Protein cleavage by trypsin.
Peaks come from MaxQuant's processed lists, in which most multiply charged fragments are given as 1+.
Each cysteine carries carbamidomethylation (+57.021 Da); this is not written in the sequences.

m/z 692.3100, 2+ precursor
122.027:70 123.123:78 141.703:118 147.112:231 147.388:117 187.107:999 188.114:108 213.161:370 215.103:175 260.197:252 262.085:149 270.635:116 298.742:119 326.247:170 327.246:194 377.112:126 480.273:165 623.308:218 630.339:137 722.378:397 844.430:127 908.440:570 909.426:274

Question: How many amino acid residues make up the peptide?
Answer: Its length is 12 residues.

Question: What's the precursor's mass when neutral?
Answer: The calculation (m/z − 1.00728) × 2 returns 1382.605 Da.

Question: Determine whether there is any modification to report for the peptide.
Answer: Yes. Modification entry: oxidation on M4 and oxidation on M8.

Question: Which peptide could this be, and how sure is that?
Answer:
  DVNM(ox)DAVM(ox)TDLK - 0.99

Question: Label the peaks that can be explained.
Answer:
* 147.112 = y1
* 187.107 = a2
* 215.103 = b2
* 260.197 = y2
* 262.085 = int NM(ox)
* 377.112 = int NM(ox)D
* 623.308 = y5
* 722.378 = y6
* 908.440 = y8

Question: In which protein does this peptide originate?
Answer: Protein lethal(2)k10201-like (LOC113506530, A0A7E5WXD0, Trichoplusia ni), residues 215 to 226.